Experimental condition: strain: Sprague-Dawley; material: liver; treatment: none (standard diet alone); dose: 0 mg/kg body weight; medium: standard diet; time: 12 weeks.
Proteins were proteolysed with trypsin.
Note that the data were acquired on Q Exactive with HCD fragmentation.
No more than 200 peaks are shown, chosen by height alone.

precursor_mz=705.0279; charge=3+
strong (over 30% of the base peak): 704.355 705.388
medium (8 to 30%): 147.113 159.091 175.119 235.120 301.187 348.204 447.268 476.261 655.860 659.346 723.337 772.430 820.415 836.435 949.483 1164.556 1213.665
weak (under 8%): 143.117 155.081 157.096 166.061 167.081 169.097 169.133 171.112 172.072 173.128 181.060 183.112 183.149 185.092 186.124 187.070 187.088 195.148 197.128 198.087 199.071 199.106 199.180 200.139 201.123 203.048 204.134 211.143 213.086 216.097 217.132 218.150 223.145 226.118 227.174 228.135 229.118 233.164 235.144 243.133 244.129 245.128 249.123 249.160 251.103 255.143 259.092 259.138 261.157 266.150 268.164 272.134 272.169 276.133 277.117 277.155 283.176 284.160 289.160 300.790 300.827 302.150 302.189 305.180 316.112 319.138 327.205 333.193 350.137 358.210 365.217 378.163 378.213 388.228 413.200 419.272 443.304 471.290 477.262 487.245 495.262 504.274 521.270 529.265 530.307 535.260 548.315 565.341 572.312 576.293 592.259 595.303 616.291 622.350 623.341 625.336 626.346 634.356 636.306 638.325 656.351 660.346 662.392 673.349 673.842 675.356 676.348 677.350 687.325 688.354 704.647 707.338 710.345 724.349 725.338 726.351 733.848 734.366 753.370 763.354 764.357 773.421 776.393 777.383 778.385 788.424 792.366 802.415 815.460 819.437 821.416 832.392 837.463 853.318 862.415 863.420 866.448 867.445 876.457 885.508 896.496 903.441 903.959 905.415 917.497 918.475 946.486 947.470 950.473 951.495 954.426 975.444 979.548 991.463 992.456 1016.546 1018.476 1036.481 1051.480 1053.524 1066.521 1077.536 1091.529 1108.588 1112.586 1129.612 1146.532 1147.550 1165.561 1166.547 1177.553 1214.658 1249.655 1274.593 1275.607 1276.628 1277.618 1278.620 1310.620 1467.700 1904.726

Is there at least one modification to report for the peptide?
Yes; oxidation on M15.

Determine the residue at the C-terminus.
Arginine (R).

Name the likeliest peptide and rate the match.
LPFIYGEESQIISTM[+15.9949]VNR
Probability correct: 99%

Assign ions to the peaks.
175.119 = y1, 289.160 = y2, 388.228 = y3, 535.260 = y4, 636.306 = y5, 723.337 = y6, 836.435 = y7, 211.143 = b2, 358.210 = b3, 471.290 = b4, 634.356 = b5, 820.415 = b7, 949.483 = b8, 1036.481 = b9, 1164.556 = b10, 1277.618 = b11, 272.134 = y2-NH3, 572.312 = y5-CH4SO, 659.346 = y6-CH4SO, 772.430 = y7-CH4SO, 885.508 = y8-CH4SO, 1275.607 = y11-H2O, 1276.628 = y11-NH3, 638.325 = y11-H2O++, 991.463 = y17-H2O++, 802.415 = b7-H2O, 1018.476 = b9-H2O, 1146.532 = b10-H2O, 1147.550 = b10-NH3, 183.149 = a2, 316.112 = internal GEE, 521.270 = internal PFIY, 707.338 = internal PFIYGE, 660.346 = y6-CH4SO isotope, 821.416 = b7 isotope, 1165.561 = b10 isotope, 1278.620 = b11 isotope

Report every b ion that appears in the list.
b2, b3, b4, b5, b7, b8, b9, b10 and b11.

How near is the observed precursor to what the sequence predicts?
That is an error of +2.7 ppm, since the calculated m/z is 705.0260.